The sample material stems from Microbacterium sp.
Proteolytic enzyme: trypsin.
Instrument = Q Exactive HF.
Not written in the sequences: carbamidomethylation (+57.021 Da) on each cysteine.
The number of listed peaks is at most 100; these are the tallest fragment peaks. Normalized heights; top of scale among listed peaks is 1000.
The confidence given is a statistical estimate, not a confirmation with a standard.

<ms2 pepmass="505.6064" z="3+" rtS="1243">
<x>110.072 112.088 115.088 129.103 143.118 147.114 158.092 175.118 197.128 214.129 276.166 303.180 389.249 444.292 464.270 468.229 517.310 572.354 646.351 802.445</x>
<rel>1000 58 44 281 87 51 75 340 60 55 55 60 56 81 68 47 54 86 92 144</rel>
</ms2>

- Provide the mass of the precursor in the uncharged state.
  1513.797 Da, which is the difference m/z − 1.00728 multiplied by 3.

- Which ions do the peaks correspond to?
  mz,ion
175.118,y1 +R
276.166,y2 +T
389.249,y3 +L
517.310,y4 +Q
646.351,y5 +E
802.445,y7 +GV
158.092,y1-NH3
468.229,b4-NH3
112.088,R-NH3 immonium

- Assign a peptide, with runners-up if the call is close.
  RRGDIDGVEQLTR
Probability: 99%

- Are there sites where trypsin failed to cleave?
  The enzyme failed to cut after R1 and R2, giving a count of 2.

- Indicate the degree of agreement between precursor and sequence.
  By calculation the m/z is 505.6060, which means an error of +0.8 ppm.

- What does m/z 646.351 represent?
  Assignment for m/z 646.351: y5, i.e. the last 5 residues (EQLTR), charge 1+.